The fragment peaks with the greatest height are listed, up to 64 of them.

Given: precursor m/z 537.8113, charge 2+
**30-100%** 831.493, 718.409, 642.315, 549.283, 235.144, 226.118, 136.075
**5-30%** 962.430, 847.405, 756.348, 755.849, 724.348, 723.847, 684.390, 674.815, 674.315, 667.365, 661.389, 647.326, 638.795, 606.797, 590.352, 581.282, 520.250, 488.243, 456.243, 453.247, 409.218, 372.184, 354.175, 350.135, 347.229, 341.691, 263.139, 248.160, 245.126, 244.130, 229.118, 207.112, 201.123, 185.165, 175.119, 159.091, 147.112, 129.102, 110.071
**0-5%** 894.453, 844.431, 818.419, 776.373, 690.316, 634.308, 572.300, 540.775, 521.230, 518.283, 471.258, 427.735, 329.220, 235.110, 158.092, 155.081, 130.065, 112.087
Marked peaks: 147.112 y1 +K, 248.160 y2 +T, 347.229 y3 +V, 590.352 y6 +GSV, 661.389 y7 +A, 718.409 y8 +G, 831.493 y9 +I, 244.130 b3 +GSV, 129.102 y1-H2O, 329.220 y3-H2O, 226.118 b3-H2O
Top candidate: GSVIGAGSVVTK
P(correct): 99%
Chemical formula: C46H83N13O16
Share of listed intensity explained: 28%
Cleavages seen: 7 of 11
Organism: Akkermansia muciniphila
Measured neutral mass: 1073.608 Da
Probably mixed in: IDAEEIEEK/2 at m/z 538.26, with 229.118 b2, 518.283 y4, 647.326 y5, 847.405 y7, 962.430 y8

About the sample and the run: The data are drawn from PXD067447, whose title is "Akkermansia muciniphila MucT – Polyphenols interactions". Origin (species): Akkermansia muciniphila ATCC BAA-835. Recorded for this sample: strain: MucT (ATCC BAA-835); material: cells; medium: basal medium; treatment: vehicle control; time: 21 h. The proteins were cleaved with trypsin. The measurements used Orbitrap Exploris 480 as the mass spectrometer and HCD for fragmentation.